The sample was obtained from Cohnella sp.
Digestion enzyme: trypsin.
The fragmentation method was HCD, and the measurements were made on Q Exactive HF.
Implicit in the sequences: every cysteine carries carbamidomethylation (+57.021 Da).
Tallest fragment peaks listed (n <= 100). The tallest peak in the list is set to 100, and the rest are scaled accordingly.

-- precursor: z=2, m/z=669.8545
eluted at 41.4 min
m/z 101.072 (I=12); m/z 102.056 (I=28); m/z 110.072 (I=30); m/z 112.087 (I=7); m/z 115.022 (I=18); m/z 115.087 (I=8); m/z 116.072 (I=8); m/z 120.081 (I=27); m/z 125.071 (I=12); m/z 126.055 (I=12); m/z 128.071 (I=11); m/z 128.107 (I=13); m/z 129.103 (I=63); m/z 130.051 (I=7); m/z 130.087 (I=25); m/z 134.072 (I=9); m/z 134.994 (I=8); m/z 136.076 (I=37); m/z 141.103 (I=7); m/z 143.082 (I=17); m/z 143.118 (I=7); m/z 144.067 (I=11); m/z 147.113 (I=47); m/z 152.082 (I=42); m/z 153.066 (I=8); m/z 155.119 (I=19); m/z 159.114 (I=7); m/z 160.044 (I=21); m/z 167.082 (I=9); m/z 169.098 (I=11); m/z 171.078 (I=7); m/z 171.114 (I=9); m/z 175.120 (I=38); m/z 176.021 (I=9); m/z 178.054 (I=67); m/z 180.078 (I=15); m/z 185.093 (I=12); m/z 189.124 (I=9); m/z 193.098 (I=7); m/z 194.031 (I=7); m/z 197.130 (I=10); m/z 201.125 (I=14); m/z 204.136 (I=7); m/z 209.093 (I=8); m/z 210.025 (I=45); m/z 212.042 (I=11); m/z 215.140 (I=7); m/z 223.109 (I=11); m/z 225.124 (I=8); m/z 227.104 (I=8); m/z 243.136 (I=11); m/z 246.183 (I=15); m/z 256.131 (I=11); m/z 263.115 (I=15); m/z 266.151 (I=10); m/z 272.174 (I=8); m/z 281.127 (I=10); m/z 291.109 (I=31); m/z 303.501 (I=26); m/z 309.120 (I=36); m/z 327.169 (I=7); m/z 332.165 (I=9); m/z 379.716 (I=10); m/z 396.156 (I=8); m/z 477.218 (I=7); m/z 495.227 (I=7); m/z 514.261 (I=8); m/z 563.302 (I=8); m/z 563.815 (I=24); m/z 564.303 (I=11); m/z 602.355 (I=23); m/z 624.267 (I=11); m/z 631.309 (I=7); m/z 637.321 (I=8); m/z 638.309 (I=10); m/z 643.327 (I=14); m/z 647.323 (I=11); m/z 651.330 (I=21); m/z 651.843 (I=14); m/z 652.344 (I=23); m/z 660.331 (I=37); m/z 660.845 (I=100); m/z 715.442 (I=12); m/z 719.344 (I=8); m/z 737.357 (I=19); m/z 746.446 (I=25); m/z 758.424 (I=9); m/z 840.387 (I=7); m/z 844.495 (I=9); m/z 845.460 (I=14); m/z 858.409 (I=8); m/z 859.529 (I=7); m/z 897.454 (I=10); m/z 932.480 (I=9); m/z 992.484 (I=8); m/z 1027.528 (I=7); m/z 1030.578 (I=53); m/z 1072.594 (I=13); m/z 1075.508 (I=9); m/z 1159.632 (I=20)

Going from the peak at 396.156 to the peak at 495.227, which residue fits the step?
Gap of 99.071 observed, consistent with residue mass 99.068 for valine (V).

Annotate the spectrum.
147.11 = y1+ | 246.18 = y2+ | 602.36 = y6+ | 715.44 = y7+ | 844.50 = y8+ | 1030.58 = y10+ | 1159.63 = y11+ | 180.08 = b1+ | 309.12 = b2+ | 396.16 = b3+ | 495.23 = b4+ | 624.27 = b5+ | 737.36 = b6+ | 992.48 = b9+ | 129.10 = y1-H2O+ | 130.09 = y1-NH3+ | 291.11 = b2-H2O+ | 477.22 = b4-H2O+ | 719.34 = b6-H2O+ | 1075.51 = b10-H2O+ | 152.08 = a1+ | 281.13 = a2+ | 660.85 = parent-H2O++ | 256.13 = PAS internal | 102.06 = immonium E | 110.07 = immonium H

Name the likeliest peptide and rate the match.
(ac)-HESVELPASTVK 85%; else other 15%

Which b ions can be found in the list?
b1, b2, b3, b4, b5, b6 and b9.